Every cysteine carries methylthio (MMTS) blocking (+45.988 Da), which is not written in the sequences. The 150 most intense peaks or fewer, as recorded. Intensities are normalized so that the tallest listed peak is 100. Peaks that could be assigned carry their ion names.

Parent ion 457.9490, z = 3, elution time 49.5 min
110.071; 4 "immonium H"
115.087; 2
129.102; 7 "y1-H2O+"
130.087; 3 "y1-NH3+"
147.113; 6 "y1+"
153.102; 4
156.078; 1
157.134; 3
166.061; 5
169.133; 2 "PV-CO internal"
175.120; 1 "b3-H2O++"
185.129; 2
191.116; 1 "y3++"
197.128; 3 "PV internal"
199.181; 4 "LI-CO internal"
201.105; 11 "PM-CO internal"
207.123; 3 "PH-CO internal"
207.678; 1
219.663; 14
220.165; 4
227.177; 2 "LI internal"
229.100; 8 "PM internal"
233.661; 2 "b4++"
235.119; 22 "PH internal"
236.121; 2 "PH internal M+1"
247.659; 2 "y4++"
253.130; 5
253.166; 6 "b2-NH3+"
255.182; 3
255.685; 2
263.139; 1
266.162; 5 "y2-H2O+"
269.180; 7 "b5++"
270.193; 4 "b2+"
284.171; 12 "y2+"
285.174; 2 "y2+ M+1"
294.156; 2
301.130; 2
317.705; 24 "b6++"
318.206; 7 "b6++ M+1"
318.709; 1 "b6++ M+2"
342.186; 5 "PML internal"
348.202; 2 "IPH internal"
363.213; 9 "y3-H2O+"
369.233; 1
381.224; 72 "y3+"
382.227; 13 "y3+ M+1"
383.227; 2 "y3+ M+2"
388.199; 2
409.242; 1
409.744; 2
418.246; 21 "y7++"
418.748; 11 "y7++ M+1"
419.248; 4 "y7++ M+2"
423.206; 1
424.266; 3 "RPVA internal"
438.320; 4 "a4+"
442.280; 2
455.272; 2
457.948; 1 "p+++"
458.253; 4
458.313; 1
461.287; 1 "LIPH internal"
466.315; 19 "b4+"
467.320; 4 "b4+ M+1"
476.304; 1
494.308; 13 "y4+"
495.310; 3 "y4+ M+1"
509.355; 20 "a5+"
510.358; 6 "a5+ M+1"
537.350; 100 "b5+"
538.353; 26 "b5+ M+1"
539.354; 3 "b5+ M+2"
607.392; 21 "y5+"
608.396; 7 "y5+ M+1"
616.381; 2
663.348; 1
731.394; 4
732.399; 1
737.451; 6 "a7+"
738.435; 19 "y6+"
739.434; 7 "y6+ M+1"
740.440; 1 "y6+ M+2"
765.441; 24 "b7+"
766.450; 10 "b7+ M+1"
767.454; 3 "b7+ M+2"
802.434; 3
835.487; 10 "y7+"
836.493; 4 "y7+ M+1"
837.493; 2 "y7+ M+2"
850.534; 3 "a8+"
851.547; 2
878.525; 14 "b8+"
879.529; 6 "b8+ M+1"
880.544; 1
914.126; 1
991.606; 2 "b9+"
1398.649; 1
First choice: IRPVAPMLIPHK (very high)
Modifications: none | Formula: C64H110N18O13S | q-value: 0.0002

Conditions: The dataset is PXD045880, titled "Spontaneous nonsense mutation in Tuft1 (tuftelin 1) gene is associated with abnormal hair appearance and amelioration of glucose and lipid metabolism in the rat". Species sampled: Rattus norvegicus. The digestion used trypsin. The mass spectrometer used was Orbitrap Exploris 480, with HCD as the fragmentation method.